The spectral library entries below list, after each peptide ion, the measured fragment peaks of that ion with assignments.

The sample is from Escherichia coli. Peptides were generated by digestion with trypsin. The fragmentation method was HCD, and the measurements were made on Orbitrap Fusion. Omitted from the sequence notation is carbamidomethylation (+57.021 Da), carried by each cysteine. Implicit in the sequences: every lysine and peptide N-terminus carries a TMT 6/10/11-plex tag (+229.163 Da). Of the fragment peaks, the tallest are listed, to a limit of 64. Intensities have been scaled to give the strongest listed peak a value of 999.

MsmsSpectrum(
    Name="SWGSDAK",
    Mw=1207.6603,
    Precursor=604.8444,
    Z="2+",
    masses=np.array([1050.545,230.176,447.319,762.366,317.208,376.282,706.398,979.508,892.477,176.166,289.213,188.166,1032.534,595.837,503.287,475.292,1033.520,851.414,181.608,560.309,649.378,833.403,562.345,175.119,647.341,892.413,248.187,734.346,159.139,433.303,548.267,596.366,695.433,116.727,790.404,289.187,120.081,690.383,821.376,229.173,159.092,665.351,287.198,303.177,744.357,110.071,561.277,619.345,299.198,485.276,589.836,961.496,525.776,116.730,218.150,544.372,1021.522,136.076,273.219,201.087,345.203,215.139,301.214,1078.540]),
    heights=np.array([999,569,394,305,207,158,149,133,129,93,87,86,81,75,65,57,56,55,53,48,46,46,46,43,39,35,34,34,34,33,31,31,26,25,25,25,24,24,23,22,21,20,19,19,17,17,17,17,17,16,16,15,14,14,14,14,13,13,12,12,12,12,11,11]),
    label=["","","y2+","b5+","b1+","y1+","y5+","","y6+","","a1+","","","precursor-H2O++","b2+","a2+","","","","b3+","y4+","b6+","y3+","","b4+","","","","","","","","","","","","","","","","Imm-W","","","","b5-H2O+","","","a4+","","b2-H2O+","","","","","","","","","","","","","",""]
)
How sure: confident

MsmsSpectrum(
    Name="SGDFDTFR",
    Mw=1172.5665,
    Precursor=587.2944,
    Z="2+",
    masses=np.array([1015.445,751.351,423.234,489.256,175.119,685.329,230.176,120.081,852.398,181.606,578.288,572.402,305.160,636.325,998.418,221.128,834.388,158.092,565.280,944.408,997.433,857.377,376.281,248.186,379.208,322.187,808.371,245.076,679.367,181.613,406.208,317.208,188.165,176.166,417.271,190.097,999.466,971.473,217.081,824.403,249.123,360.103,116.070,357.684,181.237,405.224,263.102,110.071,1017.478,801.407,391.256,538.261,388.197,112.826,374.229,800.356,115.086,289.214,346.138,112.087,653.347,1015.529,1015.621,489.145]),
    heights=np.array([999,804,731,467,440,365,255,234,223,144,140,139,133,126,122,107,105,96,95,91,78,77,77,77,74,69,67,66,66,65,62,60,59,53,51,50,49,44,44,40,38,38,35,35,35,33,32,31,30,30,29,26,26,26,25,25,24,24,23,23,22,22,22,21]),
    label=["","b5+","y3+","b3+","y1+","y5+","","Imm-F","b6+","","precursor-H2O++","","y2-NH3+","b4+","","internal TF-CO","b6-H2O+","y1-NH3+","","","","y7+","","","","y2+","","","","","y3-NH3+","b1+","","","","","b7+","a7+","internal DT","a6+","internal TF","","","","","y3-H2O+","internal DF","","","","","y4+","","","b2+","y6+","","","","Imm-R-NH3","","","",""]
)
How sure: confident

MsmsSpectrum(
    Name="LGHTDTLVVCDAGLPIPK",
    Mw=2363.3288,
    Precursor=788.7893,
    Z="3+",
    masses=np.array([473.334,418.729,683.471,484.277,427.735,533.811,475.271,1066.613,470.279,183.149,967.545,377.211,230.176,376.282,721.375,1165.682,753.414,519.813,583.345,854.461,720.873,461.274,276.064,347.102,148.802,537.340,148.797,404.123,211.144,315.202,405.722,375.133,133.043,462.264,939.550,586.418,237.171,524.806,836.451,409.724,472.331,853.575,949.534,400.282,148.808,413.737,1569.799,448.266,319.698,181.607,638.388,148.787,148.812,1039.625,260.106,368.206,148.792,148.818,1038.619,785.404,1441.741,244.093,176.166,343.260]),
    heights=np.array([999,292,288,280,267,199,171,134,119,111,106,102,94,80,71,69,65,61,56,53,51,48,46,42,40,40,38,37,36,33,33,31,29,27,26,26,25,24,24,23,23,21,19,19,18,18,17,17,17,17,17,16,16,15,15,15,14,14,14,14,13,13,12,12]),
    label=["y2+","b6-H2O++","y4+","b7++","b6++","b8++","b7-H2O++","b8+","","internal LP-CO","b7+","b5++","","y1+","b11++ isotope","b9+","b5+","","b9++","b6+","b11++","","internal CD","internal CDA","","b3+","","internal CDAG","internal LP","","","internal VCD","Imm-C(cam)","","a7+","y3+","y2++","b8-H2O++","b6-H2O+","","","y6+","b7-H2O+","b2+","","","","","b4++","","b4+","","","y8+","internal VC","b5-H2O++","","","a8+","","","internal DAG","","b1+"]
)
How sure: confident

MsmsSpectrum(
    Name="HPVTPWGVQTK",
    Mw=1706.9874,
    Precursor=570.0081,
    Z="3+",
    masses=np.array([367.235,376.282,477.330,605.388,230.176,268.184,714.477,664.404,858.483,502.783,761.478,563.357,617.425,341.161,110.071,323.700,256.144,489.366,646.394,588.362,294.192,284.139,339.240,357.742,830.488,620.378,749.482,176.166,729.441,704.457,310.693,332.706,498.275,1004.557,587.378,560.403,947.553,535.362,159.092,473.335,381.232,350.138,226.118,995.541,412.234,464.288,282.182,120.081,329.245,967.547,744.453,775.941,253.122,249.123,636.409,982.529,1044.609,652.430,277.118,155.081,125.071,169.133,298.176,440.229]),
    heights=np.array([999,764,694,644,539,507,495,492,469,447,443,309,276,272,267,250,227,221,204,197,195,194,172,167,157,136,130,128,127,124,117,117,109,105,103,100,93,93,92,92,89,83,79,73,73,73,70,70,67,67,66,62,59,58,57,56,56,54,53,53,52,50,50,49]),
    label=["b1+","y1+","y2+","y3+","","","","b4+","","b7++","y5+","b3+","","","Imm-H","b4-H2O++","","","b4-H2O+","y3-NH3+","y3-H2O++","","a1+","","","","","","","y4+","","b4++","","b7+","y3-H2O+","","y6+","a3+","Imm-W","","b5++","","","","","b2+","b3++","","","","y5-NH3+","","","","a4+","","y7+","","","","","","",""]
)
How sure: confident